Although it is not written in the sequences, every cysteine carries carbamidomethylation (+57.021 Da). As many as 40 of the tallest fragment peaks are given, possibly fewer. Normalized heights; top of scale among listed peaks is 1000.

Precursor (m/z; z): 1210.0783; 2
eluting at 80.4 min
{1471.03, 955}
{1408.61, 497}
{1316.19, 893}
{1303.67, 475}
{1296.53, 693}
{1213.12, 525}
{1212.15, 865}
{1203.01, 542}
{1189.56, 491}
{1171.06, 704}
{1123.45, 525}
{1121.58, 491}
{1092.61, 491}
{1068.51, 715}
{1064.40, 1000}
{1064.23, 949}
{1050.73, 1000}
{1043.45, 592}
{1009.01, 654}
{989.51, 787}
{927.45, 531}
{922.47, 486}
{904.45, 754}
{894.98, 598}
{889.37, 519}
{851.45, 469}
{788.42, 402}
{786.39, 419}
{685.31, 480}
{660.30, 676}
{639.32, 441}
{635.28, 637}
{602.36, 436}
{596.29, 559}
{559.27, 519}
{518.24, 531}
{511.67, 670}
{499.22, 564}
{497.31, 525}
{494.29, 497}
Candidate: TFYNLTTVALHDWATYSEMR - 60%; or none of these - 40%
Neutral mass: 2418.142 Da
Marked peaks: 639.32 b5; 685.31 y5; 922.47 b8-H2O; 1043.45 y8; 1408.61 y11

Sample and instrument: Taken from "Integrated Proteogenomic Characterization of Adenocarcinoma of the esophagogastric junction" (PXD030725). Taxonomy: Homo sapiens. Sample details: material: esophagogastric junction tissue. The protease here was trypsin. The spectra were recorded on autoflex.